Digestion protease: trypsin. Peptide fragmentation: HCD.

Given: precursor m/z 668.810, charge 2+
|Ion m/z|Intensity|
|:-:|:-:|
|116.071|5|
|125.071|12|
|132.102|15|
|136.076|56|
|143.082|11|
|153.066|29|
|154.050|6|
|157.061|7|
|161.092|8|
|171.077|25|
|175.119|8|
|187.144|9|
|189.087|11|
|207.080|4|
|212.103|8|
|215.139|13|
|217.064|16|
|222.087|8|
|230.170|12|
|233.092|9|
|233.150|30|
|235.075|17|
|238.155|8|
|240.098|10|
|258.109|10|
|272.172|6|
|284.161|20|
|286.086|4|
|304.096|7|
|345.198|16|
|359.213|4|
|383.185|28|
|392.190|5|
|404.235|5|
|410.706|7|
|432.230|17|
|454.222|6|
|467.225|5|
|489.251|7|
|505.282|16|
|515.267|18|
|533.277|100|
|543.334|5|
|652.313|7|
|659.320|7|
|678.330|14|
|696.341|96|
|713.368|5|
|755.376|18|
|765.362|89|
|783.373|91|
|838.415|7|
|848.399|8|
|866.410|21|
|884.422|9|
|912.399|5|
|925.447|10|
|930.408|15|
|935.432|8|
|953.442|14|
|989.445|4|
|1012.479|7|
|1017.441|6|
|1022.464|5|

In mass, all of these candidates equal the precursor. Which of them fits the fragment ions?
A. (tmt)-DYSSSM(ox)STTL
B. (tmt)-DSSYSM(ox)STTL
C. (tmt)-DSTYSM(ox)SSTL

C, peptide (tmt)-DSTYSM(ox)SSTL. Number of matched b and y ions: 3 for A, 4 for B and 9 for C.

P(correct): 99%
Labelled peaks:
- 132.102: y1
- 233.150: y2
- 345.198: b1
- 432.230: b2
- 533.277: b3
- 696.341: b4
- 783.373: b5
- 930.408: b6
- 1017.441: b7
- 215.139: y2-H2O
- 515.267: b3-H2O
- 678.330: b4-H2O
- 765.362: b5-H2O
- 866.410: b6-CH4SO
- 912.399: b6-H2O
- 953.442: b7-CH4SO
- 404.235: a2
- 505.282: a3
- 755.376: a5
- 989.445: a7
- 161.092: int. ST-CO
- 171.077: int. ST-H2O
- 189.087: int. ST
- 207.080: int. SM(ox)-CO
- 217.064: int. SM(ox)-H2O
- 235.075: int. SM(ox)
- 136.076: immonium Y
- 230.170: cleaved tag